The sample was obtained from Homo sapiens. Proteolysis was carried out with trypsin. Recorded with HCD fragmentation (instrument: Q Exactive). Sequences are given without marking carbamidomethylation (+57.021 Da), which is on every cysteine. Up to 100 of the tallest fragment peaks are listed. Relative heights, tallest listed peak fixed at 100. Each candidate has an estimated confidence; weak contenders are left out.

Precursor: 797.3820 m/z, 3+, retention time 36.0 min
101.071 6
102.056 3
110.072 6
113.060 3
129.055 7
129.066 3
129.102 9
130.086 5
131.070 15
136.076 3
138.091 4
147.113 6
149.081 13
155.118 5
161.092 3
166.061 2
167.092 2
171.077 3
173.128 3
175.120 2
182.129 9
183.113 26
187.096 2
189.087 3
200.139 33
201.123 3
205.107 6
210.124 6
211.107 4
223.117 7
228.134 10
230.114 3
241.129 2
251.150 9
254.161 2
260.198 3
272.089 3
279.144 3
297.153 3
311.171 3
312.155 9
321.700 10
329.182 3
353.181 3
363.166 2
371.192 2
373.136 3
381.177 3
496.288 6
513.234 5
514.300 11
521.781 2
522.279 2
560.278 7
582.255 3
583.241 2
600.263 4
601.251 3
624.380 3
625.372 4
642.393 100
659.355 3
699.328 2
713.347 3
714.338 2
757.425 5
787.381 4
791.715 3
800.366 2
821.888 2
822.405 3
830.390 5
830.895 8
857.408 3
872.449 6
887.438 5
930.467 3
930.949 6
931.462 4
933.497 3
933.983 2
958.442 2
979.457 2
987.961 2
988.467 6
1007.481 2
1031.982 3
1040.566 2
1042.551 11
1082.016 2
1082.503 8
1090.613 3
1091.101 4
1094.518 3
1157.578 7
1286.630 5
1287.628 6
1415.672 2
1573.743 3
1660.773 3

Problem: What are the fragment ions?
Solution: 147.113 [y1 +K], 642.393 [y5], 321.700 [y5^2+], 757.425 [y6 +D], 872.449 [y7 +D], 1042.551 [y9 +GL], 521.781 [y9^2+], 1157.578 [y10 +D], 1286.630 [y11 +E], 1415.672 [y12 +Q[+0.9840]], 1573.743 [y14 +GT], 787.381 [y14^2+], 1660.773 [y15 +S], 830.895 [y15^2+], 887.438 [y16^2+ +L], 930.949 [y17^2+ +S], 987.961 [y18^2+ +N], 1082.016 [y20^2+ +TS], 228.134 [b2 +QV], 329.182 [b3 +T], 129.102 [y1-18], 130.086 [y1-17], 624.380 [y5-18], 625.372 [y5-17], 699.328 [y12-18^2+], 821.888 [y15-18^2+], 979.457 [y18-17^2+], 210.124 [b2-18], 211.107 [b2-17], 311.171 [b3-18], 312.155 [b3-17], 513.234 [b5-17], 600.263 [b6-17], 713.347 [b7-17], 800.366 [b8-17], 857.408 [b9-17], 958.442 [b10-17], 101.071 [a1], 200.139 [a2], 791.715 [p-17^3+], 161.092 [int. TS-28], 171.077 [int. TS-18], 173.128 [int. VT-28], 183.113 [int. VT-18], 189.087 [int. TS], 201.123 [int. VT], 254.161 [int. PR], 496.288 [int. PRLE], 102.056 [immonium E], 522.279 [y9^2+ iso1], 1287.628 [y11 iso1]

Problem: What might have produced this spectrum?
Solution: QVTSNSLSGTQ[+0.9840]EDGLDDPRLEK
Conf.: high, 98%
Could also be: none in contention

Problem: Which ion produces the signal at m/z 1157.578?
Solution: At m/z 1157.578 the ion is y10, which denotes the last 10 residues (DGLDDPRLEK), charge 1+.

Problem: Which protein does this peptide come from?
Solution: Alpha-2-macroglobulin receptor-associated protein (LRPAP1, P30533), residues 132 to 153.

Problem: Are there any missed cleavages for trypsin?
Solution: The number of missed sites is 1: after R19.